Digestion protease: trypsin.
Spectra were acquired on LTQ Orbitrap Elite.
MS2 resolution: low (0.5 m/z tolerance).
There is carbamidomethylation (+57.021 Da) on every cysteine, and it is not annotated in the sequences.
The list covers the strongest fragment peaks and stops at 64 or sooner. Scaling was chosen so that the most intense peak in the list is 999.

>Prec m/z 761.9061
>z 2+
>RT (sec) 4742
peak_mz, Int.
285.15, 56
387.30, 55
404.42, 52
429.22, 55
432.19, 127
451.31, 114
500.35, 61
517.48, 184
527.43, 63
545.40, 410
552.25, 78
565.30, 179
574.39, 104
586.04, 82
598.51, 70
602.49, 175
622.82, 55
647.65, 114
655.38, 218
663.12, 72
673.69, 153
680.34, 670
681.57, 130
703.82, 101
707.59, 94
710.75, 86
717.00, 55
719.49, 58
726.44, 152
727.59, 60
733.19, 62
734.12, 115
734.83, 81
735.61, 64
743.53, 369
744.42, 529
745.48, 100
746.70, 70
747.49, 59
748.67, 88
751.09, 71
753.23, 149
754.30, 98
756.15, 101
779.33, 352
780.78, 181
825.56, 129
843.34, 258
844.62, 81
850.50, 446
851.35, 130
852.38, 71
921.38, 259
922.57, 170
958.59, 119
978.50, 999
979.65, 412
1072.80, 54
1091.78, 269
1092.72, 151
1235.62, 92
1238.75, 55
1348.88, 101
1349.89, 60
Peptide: GGVAFLGAAVDNYLR
ID confidence: 0.99
Modified residues: none; Matched intensity: 69%; Measured neutral mass: 1521.798 Da; Order not fixed by the main ion series: G1-A4
Assignments: 285.15 -> b4, 404.42 -> a5, 432.19 -> b5, 451.31 -> y3, 527.43 -> b6-H2O, 545.40 -> b6, 565.30 -> y4, 602.49 -> b7, 655.38 -> b8-H2O or y12²⁺, 680.34 -> y5, 726.44 -> b9-H2O, 727.59 -> b9-H2O 13C, 744.42 -> b9, 745.48 -> b9 13C, 753.23 -> prec-H2O²⁺, 779.33 -> y6, 825.56 -> b10-H2O, 843.34 -> b10, 850.50 -> y7, 851.35 -> y7 13C, 921.38 -> y8, 922.57 -> y8 13C, 958.59 -> b11, 978.50 -> y9, 979.65 -> y9 13C, 1091.78 -> y10, 1092.72 -> y10 13C, 1235.62 -> b13, 1238.75 -> y11, 1348.88 -> b14, 1349.89 -> b14 13C